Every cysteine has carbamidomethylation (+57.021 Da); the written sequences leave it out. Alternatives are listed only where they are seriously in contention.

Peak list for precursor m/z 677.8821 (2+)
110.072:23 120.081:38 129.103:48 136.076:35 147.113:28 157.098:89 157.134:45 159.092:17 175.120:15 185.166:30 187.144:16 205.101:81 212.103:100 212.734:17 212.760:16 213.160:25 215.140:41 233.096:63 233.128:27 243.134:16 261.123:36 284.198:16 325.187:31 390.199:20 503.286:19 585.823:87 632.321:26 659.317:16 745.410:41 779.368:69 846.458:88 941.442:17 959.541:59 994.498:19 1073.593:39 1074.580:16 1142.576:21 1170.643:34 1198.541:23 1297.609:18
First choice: ALPNITLEINEK, 0.99
Precursor error: -0.5 ppm; Matched intensity: 39%; Backbone bonds with an ion: 9 of 11; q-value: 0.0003; Precursor neutral mass: 1353.750 Da; Stretches of unproven order: A1-L2, N10-E11
Labelled peaks: {"129.103": "y1-18", "147.113": "y1", "157.134": "a2", "325.187": "internal LPN", "390.199": "y3", "503.286": "y4", "585.823": "y10(2+)", "632.321": "y5", "745.410": "y6", "846.458": "y7", "959.541": "y8", "1073.593": "y9", "1170.643": "y10"}

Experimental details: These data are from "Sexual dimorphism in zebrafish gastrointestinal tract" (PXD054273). organism=Danio rerio. Sample conditions: material: gastrointestinal tract. The digestion used trypsin. MS instrument: Q Exactive HF | fragmentation: HCD.